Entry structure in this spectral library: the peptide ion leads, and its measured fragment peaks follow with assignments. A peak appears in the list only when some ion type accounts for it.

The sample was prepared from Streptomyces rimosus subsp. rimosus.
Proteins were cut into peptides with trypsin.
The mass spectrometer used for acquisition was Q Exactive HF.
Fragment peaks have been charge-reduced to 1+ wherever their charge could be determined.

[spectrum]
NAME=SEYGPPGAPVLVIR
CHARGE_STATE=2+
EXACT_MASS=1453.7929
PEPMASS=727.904
# m/e;RA;ion
102.056;5;imm E
127.087;9;GP-CO internal
136.076;19;imm Y
155.082;10;GP internal
175.119;13;y1
189.087;7;a2
197.129;5;PV internal
217.082;15;b2
226.119;4;PGA internal
288.204;3;y2
323.172;4;PPGA internal
362.136;2;b3-H2O
387.271;2;y3
437.167;2;b4
696.478;25;y6
767.518;4;y7
824.538;13;y8
921.591;72;y9
1018.644;100;y10
1075.666;23;y11
1238.735;5;y12
Estimated confidence: almost certain

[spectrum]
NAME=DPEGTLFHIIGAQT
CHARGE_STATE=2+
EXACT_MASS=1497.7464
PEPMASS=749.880
# m/e;RA;ion
110.072;35;imm H
120.066;23;y1
120.081;22;imm F
129.066;32;GA internal
185.093;78;a2
195.077;14;b2-H2O
199.108;10;PE-CO internal
200.103;19;AQ internal
213.087;90;b2
227.103;20;PE internal
230.114;61;y2-H2O
231.098;50;y2-NH3
248.125;31;y2
251.151;13;HI internal
257.124;18;GAQ internal
324.120;16;b3-H2O
342.130;36;b3
358.174;18;y4-H2O
398.219;32;LFH internal
399.152;13;b4
482.189;16;b5-H2O
500.199;17;b5
511.306;17;LFHI internal
595.273;14;b6-H2O
613.280;14;b6
760.352;24;b7
869.420;11;a8
879.409;12;b8-H2O
897.411;100;b8
992.486;11;b9-H2O
1010.496;65;b9
1123.582;33;b10
1157.633;13;y11
1162.594;12;b11-H2O
1180.602;31;b11
1251.638;40;b12
Estimated confidence: almost certain